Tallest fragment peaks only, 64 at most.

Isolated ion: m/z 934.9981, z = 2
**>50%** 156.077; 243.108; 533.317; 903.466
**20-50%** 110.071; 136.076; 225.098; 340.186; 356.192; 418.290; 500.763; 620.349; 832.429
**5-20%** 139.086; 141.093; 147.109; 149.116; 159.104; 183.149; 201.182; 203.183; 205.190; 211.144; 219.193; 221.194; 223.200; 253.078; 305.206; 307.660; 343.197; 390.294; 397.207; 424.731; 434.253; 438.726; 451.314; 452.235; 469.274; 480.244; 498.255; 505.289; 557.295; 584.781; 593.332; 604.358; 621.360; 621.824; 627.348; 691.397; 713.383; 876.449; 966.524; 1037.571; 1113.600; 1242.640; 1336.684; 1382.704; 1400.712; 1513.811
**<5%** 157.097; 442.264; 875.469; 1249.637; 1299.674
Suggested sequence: [+304.2054]-IDSPDAPLEGTIISH
Match confidence: 99%
Other possibilities: none
Modifications: an iTRAQ 8-plex tag on the N-terminus
Monoisotopic mass: 1867.9834 Da
Backbone bonds with an ion: 12 of 14
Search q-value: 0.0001
Observed mass: 1867.982 Da
Identified fragments:
110.07,H immonium
156.08,y1
183.15,int. PL-CO
211.14,int. PL
225.10,y2-H2O
243.11,y2
340.19,int. PLE
356.19,y3
397.21,int. DAPL
418.29,b1
469.27,y4
498.26,int. PLEGT
533.32,b2
620.35,b3
627.35,y6
832.43,b5
875.47,a6
903.47,b6
966.52,y9
1037.57,y10
1113.60,b8
1242.64,b9
1249.64,y12
1299.67,b10
1336.68,y13
1382.70,b11-H2O
1400.71,b11
1513.81,b12

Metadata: The specimen is from Penaeus vannamei. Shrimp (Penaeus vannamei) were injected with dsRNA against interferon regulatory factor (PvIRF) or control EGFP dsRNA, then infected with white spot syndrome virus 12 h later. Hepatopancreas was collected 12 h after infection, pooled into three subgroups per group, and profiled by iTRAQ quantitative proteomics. Experimental condition: material: hepatopancreas; treatment: white spot syndrome virus infection; time: 12 h post infection. Digestion enzyme: trypsin. MS instrument: Q Exactive HF.